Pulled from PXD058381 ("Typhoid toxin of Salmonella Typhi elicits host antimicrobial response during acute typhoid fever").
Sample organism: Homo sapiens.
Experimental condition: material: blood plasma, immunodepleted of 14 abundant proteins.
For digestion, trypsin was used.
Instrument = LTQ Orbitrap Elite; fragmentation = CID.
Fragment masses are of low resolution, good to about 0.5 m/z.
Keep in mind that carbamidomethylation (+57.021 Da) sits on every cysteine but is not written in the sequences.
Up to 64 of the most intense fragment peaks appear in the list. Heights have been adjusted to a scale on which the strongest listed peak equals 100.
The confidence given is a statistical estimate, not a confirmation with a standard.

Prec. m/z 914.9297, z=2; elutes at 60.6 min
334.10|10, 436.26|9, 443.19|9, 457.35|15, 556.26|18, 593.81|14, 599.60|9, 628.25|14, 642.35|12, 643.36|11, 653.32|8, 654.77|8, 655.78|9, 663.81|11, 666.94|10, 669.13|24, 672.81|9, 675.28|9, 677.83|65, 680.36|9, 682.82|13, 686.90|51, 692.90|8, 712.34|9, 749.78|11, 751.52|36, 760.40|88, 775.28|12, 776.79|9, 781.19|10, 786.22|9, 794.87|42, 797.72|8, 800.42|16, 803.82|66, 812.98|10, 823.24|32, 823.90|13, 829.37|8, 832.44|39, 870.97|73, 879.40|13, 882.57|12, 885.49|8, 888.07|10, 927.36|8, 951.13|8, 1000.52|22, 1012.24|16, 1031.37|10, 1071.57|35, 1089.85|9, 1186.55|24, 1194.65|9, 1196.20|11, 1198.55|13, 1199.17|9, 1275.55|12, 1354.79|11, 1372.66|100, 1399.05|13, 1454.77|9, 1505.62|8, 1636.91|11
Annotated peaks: b13 = 1372.66, b14^2 = 760.40, b15^2 = 803.82, b13^2 = 686.90, b16^2 = 832.44, b10 = 1071.57, b11 = 1186.55, b9 = 1000.52, y5 = 556.26, y4 = 457.35, b11^2 = 593.81, y6 = 643.36, b4 = 436.26, y8 = 829.37
Assignment: KGHIYQGSEADSVFSGF (prob. 99%)
Calculated monoisotopic mass: 1827.8428 Da
Matched intensity: 41%
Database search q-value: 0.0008
Protein match: Complement C1q subcomponent subunit A (C1QA, P02745)
Protein's organism: Homo sapiens
Cleavage: one end was not made by the enzyme
Residues whose order the peaks leave open: K1-I4, Y5-E9